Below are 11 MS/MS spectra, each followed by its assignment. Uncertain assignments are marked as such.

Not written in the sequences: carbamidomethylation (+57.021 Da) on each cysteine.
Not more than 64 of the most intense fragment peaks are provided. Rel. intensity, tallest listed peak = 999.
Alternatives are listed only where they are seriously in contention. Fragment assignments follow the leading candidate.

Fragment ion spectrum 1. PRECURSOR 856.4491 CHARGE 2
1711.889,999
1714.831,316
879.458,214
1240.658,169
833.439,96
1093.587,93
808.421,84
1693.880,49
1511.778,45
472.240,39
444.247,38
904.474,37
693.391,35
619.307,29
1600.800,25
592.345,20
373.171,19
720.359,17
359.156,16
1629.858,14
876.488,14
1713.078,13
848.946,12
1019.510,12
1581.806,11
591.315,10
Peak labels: 592.345: y5, 693.391: y6 +T, 808.421: y7 +D, 879.458: y8 +A, 1093.587: y9 +K(+86.04), 1240.658: y10 +F, 1511.778: y13 +DGV, 373.171: b4, 472.240: b5 +V, 619.307: b6 +F, 833.439: b7 +K(+86.04), 904.474: b8 +A, 1019.510: b9 +D, 444.247: a5, 591.315: a6, 876.488: a8, 1711.889: parent, 359.156: internal-SDGV
What it could be:
#1 LSDGVFK(+86.04)ADTFQGLK 90%
Formula: C78H122N18O25; Intensity explained: 81%; Protein: Prolargin (Prelp, Q9JK53); Measured neutral mass: 1710.884 Da; Stretches of unproven order: L1-S2, D3-G4, F11-K15

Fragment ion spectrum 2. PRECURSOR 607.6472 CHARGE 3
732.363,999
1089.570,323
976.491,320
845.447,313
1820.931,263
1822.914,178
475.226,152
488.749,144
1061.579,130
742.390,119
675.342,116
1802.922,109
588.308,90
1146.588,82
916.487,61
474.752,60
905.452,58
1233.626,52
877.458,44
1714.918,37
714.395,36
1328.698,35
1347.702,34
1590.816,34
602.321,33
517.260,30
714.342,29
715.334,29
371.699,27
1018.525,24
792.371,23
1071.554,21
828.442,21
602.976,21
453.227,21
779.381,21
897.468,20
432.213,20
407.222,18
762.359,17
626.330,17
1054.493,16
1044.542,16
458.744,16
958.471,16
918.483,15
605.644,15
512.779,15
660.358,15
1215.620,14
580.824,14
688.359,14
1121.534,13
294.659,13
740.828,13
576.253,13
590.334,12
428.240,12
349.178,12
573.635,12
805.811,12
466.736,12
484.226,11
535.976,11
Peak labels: 475.226: y4, 588.308: y5 +L, 294.659: y5(2+), 675.342: y6 +S, 732.363: y7 +G, 845.447: y8 +I, 916.487: y9 +A, 458.744: y9(2+), 742.390: b6, 371.699: b6(2+), 905.452: b7 +Y, 453.227: b7(2+), 976.491: b8 +A, 488.749: b8(2+), 1089.570: b9 +I, 1146.588: b10 +G, 1233.626: b11 +S, 714.342: y7-18, 715.334: y7-17, 958.471: b8-18, 1071.554: b9-18, 1215.620: b11-18, 1328.698: b12-18, 714.395: a6, 877.458: a7, 1061.579: a9, 1820.931: parent
What it could be:
#1 IGHGYK(+86.04)YAIGSLNEGR 40%
#2 anything else 60%
Measured neutral mass: 1819.920 Da

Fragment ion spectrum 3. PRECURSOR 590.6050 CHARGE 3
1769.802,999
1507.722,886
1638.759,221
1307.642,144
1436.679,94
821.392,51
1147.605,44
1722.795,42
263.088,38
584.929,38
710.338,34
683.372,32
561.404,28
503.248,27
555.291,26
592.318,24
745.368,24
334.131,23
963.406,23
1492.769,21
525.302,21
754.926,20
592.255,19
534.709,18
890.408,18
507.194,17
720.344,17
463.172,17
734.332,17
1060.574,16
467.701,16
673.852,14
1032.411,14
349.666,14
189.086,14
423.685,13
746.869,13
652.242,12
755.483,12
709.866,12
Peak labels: 683.372: y6, 1060.574: y8 +K(+86.04)Y, 1147.605: y9 +S, 1307.642: y10 +C, 1436.679: y11 +E, 1507.722: y12 +A, 503.248: y12(3+), 1638.759: y13 +M, 263.088: b2 +MM, 334.131: b3 +A, 463.172: b4 +E, 710.338: y11-17(2+), 745.368: y12-18(2+), 584.929: parent-17(3+), 1769.802: parent
What it could be:
#1 MMAECSK(+86.04)YHGQLTK 90%
Formula: C74H120N20O24S3; Intensity explained: 84%; Protein: Carnitine O-palmitoyltransferase 2, mitochondrial (Cpt2, P52825); Measured neutral mass: 1768.793 Da; Stretches of unproven order: K7-Y8, H9-K14

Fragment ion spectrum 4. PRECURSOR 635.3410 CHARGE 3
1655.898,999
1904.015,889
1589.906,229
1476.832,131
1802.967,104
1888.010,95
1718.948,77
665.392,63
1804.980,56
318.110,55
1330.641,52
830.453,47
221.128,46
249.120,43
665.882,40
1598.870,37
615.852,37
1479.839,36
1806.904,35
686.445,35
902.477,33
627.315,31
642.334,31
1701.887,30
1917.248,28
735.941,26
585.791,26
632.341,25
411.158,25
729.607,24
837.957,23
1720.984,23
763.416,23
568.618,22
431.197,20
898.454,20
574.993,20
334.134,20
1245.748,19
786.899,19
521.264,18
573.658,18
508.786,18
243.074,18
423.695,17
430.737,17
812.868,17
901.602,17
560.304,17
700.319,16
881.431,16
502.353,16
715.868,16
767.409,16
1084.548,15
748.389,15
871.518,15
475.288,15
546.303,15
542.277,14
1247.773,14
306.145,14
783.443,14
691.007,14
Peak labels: no assignments
What it could be: no confident match
Measured neutral mass: 1903.001 Da

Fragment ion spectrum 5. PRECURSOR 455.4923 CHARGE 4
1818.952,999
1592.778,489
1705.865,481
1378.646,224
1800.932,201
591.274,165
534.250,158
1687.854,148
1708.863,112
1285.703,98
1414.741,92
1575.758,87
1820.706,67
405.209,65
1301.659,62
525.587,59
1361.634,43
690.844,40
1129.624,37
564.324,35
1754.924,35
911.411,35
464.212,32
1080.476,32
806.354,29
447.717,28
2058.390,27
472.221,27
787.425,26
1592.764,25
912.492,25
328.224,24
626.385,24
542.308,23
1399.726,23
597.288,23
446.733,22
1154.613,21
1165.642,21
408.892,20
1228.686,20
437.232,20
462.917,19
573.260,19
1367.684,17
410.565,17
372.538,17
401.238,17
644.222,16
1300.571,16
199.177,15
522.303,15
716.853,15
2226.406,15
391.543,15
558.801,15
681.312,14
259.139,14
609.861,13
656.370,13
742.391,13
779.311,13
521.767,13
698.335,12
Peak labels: 405.209: y3 +ETR, 534.250: y4 +E, 591.274: y5 +G, 806.354: y7 +NT, 472.221: y8(2+) +H, 1080.476: y9 +H, 597.288: y10(2+) +L, 1378.646: y12 +GQ, 1592.778: y13 +K(+86.04), 1705.865: y14 +L, 626.385: b5, 564.324: b9(2+), 1228.686: b10 +T, 1285.703: b11 +G, 1414.741: b12 +E, 259.139: y2-17, 573.260: y5-18, 1361.634: y12-17, 681.312: y12-17(2+), 1575.758: y13-17, 1687.854: y14-18, 199.177: a2, 1818.952: parent, 328.224: internal-LK(+86.04)
What it could be:
#1 ILK(+86.04)GQLHHNTGEETR 90%
Formula: C77H127N25O26; Intensity explained: 73%; Measured neutral mass: 1817.940 Da; Stretches of unproven order: G4-Q5, E13-R15

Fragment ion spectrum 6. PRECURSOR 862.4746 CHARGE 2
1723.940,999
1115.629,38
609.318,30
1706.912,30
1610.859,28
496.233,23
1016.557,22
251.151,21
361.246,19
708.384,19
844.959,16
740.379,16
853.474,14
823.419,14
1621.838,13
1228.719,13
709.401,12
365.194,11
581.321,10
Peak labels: 361.246: y2 +K(+86.04)K, 1016.557: y8, 1115.629: y9 +V, 1228.719: y10 +I, 1610.859: y13 +HNM, 251.151: b2 +LH, 365.194: b3 +N, 496.233: b4 +M, 609.318: b5 +I, 708.384: b6 +V, 823.419: b7 +D, 581.321: a5, 853.474: parent-18(2+), 1723.940: parent
What it could be:
#1 LHNMIVDLDNVVK(+86.04)K 90%
Formula: C76H130N20O23S; Intensity explained: 94%; Protein: MICOS complex subunit Mic60 (Immt, Q8CAQ8); Measured neutral mass: 1722.935 Da; Stretches of unproven order: L8-V12, K13-K14

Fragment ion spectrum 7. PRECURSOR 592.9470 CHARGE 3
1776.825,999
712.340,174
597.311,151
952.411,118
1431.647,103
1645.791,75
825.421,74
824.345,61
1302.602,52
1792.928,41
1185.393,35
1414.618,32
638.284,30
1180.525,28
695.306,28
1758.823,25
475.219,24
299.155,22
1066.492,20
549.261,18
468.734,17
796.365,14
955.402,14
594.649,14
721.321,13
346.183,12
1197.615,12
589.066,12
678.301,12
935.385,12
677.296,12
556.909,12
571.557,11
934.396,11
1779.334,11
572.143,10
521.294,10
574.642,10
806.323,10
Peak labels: 597.311: y5, 299.155: y5(2+), 712.340: y6 +D, 825.421: y7 +I, 1302.602: y11, 1431.647: y12 +E, 1645.791: y13 +K(+86.04), 549.261: y13(3+), 346.183: b2 +MK(+86.04), 475.219: b3 +E, 638.284: b4 +Y, 695.306: b5 +G, 824.345: b6 +E, 952.411: b7 +Q, 1180.525: b9 +ID, 468.734: y8-17(2+), 1414.618: y12-17, 677.296: b5-18, 806.323: b6-18, 934.396: b7-18, 935.385: b7-17, 1776.825: parent
What it could be:
#1 MK(+86.04)EYGEQIDPSTHR 55%
#2 anything else 45%
Measured neutral mass: 1775.819 Da

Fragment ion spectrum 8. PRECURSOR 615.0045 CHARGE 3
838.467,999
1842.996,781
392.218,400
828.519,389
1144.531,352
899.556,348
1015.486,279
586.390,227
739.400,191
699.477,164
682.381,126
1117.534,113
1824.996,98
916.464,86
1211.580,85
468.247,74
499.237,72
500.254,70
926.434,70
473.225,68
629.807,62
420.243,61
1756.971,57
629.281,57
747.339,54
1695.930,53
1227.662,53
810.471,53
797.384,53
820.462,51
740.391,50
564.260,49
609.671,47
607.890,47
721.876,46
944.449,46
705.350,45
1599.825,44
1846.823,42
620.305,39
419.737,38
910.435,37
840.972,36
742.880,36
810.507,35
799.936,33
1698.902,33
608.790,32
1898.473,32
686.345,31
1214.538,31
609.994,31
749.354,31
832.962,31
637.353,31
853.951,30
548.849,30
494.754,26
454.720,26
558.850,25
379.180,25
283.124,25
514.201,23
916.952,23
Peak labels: 586.390: y5, 699.477: y6 +I, 828.519: y7 +E, 899.556: y8 +A, 1695.930: y14, 944.449: b7, 1015.486: b8 +A, 1144.531: b9 +E, 742.880: b12(2+) +ILN, 810.507: y7-18, 926.434: b7-18, 499.237: b8-18(2+), 564.260: b9-17(2+), 620.305: b10-18(2+), 1842.996: parent
What it could be:
#1 FSEHQTK(+86.04)AEILNLVK 40%
#2 anything else 60%
Measured neutral mass: 1841.992 Da

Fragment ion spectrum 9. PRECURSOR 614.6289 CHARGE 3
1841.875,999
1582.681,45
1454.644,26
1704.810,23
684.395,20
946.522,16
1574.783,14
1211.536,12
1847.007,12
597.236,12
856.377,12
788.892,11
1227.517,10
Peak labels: 1704.810: y13, 856.377: b7, 1582.681: b12, 597.236: b5-18, 1841.875: parent
What it could be:
#1 HMCSVLQHK(+86.04)MDELK 30%
#2 HQQTHTGERPYSCLK 5%
#3 anything else 65%
Measured neutral mass: 1840.865 Da

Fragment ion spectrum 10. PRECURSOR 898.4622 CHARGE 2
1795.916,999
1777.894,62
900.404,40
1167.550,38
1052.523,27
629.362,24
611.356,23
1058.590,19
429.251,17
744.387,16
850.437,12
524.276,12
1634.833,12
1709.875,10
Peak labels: 524.276: y4, 1052.523: y8, 1167.550: y9 +D, 429.251: b4, 629.362: b6 +TV, 744.387: b7 +D, 611.356: b6-18, 1795.916: parent
What it could be:
#1 PIFATVDGQEK(+86.04)FETK 40%
#2 anything else 60%
Measured neutral mass: 1794.910 Da

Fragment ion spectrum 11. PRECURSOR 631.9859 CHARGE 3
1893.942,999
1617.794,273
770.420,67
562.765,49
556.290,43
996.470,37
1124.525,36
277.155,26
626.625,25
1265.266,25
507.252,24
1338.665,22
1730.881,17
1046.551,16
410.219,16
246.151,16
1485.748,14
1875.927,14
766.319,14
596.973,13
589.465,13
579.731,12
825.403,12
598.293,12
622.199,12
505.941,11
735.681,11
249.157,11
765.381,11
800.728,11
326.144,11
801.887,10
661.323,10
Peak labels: 556.290: y4, 770.420: y5 +K(+86.04), 1617.794: y12, 1730.881: y13 +I, 277.155: b2 +YI, 996.470: b8, 1124.525: b9 +Q, 562.765: b9(2+), 1338.665: b10 +K(+86.04), 661.323: b10-17(2+), 249.157: a2, 1893.942: parent
What it could be:
#1 YIDDKDVFQK(+86.04)FYAR 40%
#2 anything else 60%
Measured neutral mass: 1892.936 Da

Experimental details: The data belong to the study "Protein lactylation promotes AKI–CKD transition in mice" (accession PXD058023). Species: Mus musculus. The study asks whether protein lactylation drives the transition from acute kidney injury to chronic kidney disease in mice. Severe and moderate ischemic AKI models (35 or 25 min bilateral renal ischemia) were compared, and the lactylome of kidney tissue was profiled over time after injury. The proteins had been digested by trypsin. What were the spectra measured on? timsTOF Pro. Multiply charged fragments may be listed at their singly charged m/z, since the data were charge-deconvoluted.